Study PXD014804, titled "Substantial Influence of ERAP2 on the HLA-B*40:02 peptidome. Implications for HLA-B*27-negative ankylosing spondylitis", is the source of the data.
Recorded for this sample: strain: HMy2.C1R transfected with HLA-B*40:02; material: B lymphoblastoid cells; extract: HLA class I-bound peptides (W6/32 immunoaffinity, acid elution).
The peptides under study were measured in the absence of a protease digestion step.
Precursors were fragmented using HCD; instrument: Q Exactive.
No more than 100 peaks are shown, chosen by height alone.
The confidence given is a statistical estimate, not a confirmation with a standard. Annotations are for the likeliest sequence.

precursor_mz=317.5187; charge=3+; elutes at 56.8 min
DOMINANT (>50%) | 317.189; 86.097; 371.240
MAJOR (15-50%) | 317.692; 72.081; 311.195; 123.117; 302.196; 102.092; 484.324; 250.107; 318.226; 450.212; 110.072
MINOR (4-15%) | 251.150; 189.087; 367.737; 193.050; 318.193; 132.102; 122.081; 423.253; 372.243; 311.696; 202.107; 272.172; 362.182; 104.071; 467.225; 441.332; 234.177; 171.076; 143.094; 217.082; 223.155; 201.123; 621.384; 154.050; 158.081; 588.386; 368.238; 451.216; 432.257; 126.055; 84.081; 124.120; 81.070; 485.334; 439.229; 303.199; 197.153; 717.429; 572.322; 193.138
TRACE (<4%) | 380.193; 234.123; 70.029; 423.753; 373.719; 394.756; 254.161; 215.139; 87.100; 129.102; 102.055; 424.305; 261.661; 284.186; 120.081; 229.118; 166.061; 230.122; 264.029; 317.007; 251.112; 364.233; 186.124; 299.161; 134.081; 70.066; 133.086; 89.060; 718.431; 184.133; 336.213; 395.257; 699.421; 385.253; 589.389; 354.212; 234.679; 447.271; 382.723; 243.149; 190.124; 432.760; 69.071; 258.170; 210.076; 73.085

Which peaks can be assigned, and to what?
371.240,y3+
186.124,y3++
484.324,y4+
621.384,y5+
311.195,y5++
367.737,y6++
432.257,y7++
217.082,b2+
467.225,b4+
354.212,y3-NH3+
423.253,y7-H2O++
189.087,a2+
439.229,a4+
223.155,internal-LH-CO
251.150,internal-LH
254.161,internal-PR
362.182,internal-ELH-H2O
364.233,internal-LHL
380.193,internal-ELH
70.066,imm P
72.081,imm V
86.097,imm L/I
102.055,imm E
110.072,imm H
73.085,imm V M+1
87.100,imm L/I M+1
311.696,y5++ M+1
368.238,y6++ M+1
372.243,y3+ M+1
423.753,y7-H2O++ M+1
432.760,y7++ M+1

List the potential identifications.
SELHLPRV (confidence 0.85); or SELHIPRV (confidence 0.15)
Mass alone cannot separate the I and L versions.